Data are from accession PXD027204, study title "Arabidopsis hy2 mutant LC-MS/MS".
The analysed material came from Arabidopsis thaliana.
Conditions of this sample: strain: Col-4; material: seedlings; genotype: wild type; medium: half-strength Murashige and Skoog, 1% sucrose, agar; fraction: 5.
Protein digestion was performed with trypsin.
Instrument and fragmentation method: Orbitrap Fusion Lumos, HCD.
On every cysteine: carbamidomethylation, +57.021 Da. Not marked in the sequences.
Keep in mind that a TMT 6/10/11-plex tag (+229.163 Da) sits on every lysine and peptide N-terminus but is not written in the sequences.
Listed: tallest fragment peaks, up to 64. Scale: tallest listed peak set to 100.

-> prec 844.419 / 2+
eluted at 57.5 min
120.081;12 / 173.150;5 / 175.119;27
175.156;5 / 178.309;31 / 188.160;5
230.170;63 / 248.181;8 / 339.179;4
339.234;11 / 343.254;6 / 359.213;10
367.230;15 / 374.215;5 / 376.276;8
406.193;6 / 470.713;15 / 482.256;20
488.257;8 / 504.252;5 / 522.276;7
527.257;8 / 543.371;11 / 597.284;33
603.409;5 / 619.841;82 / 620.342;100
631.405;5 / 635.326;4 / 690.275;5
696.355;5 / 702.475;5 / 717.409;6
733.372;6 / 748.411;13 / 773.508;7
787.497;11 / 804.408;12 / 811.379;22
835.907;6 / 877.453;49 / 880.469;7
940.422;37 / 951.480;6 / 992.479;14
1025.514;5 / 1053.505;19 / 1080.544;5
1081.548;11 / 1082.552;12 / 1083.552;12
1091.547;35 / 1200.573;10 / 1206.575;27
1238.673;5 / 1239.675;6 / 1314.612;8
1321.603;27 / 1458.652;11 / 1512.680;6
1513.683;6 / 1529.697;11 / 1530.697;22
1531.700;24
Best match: HDDVDEIFNQAR (confident, 99%)
Theoretical neutral mass: 1686.8165 Da; Matched intensity: 50%; Cleavages seen: 10 of 11; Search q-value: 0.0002; Precursor neutral mass: 1686.823 Da; Order not shown by the fragments: Q10-A11
Assignments:
Imm-F 120.081
y1 175.119
intact tag 230.170
a1 339.234
b1 367.230
y3 374.215
b6++ 470.713
b2 482.256
y4 488.257
b7++ 527.257
b3 597.284
y5 635.326
b4 696.355
y6 748.411
b5 811.379
p-NH3++ 835.907
y7 877.453
b6 940.422
y8 992.479
a7 1025.514
b7 1053.505
y9 1091.547
b8 1200.573
y10 1206.575
b9 1314.612
y11 1321.603